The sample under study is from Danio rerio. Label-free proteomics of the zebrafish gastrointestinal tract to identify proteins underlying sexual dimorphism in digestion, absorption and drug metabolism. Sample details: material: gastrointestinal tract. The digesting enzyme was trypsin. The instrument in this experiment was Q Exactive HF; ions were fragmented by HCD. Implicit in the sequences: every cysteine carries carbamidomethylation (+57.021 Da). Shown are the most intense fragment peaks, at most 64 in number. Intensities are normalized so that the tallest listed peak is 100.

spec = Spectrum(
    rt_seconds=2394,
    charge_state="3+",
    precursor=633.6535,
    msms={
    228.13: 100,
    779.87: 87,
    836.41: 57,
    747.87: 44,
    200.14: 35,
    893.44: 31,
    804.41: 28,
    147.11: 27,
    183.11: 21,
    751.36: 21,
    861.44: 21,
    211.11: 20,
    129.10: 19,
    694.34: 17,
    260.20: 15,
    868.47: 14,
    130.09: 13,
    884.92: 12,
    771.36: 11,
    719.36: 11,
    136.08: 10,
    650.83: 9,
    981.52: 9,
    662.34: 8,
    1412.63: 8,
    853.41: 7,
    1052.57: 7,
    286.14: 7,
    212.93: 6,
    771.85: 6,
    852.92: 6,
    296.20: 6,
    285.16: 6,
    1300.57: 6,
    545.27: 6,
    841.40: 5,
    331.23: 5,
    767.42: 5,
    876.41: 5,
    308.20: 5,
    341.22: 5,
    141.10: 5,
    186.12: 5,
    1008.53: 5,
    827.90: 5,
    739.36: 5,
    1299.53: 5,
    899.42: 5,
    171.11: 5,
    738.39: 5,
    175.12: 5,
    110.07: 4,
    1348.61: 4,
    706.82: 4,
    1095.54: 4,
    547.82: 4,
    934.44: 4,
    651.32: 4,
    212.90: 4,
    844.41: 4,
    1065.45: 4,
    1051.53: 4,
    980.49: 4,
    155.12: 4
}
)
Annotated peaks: 147.11: y1; 260.20: y2; 331.23: y3; 738.39: y6; 1008.53: y8; 650.83: y10++; 694.34: y11++; 751.36: y12++; 779.87: y13++; 836.41: y14++; 893.44: y15++; 228.13: b2; 341.22: b3; 129.10: y1-H2O; 130.09: y1-NH3; 662.34: y11-CH4SO++; 719.36: y12-CH4SO++; 747.87: y13-CH4SO++; 771.36: y13-NH3++; 804.41: y14-CH4SO++; 827.90: y14-NH3++; 861.44: y15-CH4SO++; 884.92: y15-NH3++; 211.11: b2-NH3; 200.14: a2; 171.11: int(IG); 285.16: int(NIG); 136.08: imm(Y)
Peptide call: INIGNSYENRPM(ox)YALK - secure
Chemical formula: C83H131N23O26S
Calculated mass: 1897.9356 Da
Share of listed intensity explained: 75%
From protein: Carboxypeptidase A4 (cpa4, Q6GMH9)
Observed mass: 1897.939 Da
Order not shown by the fragments: Y7-E8, N9-R10, P11-Y13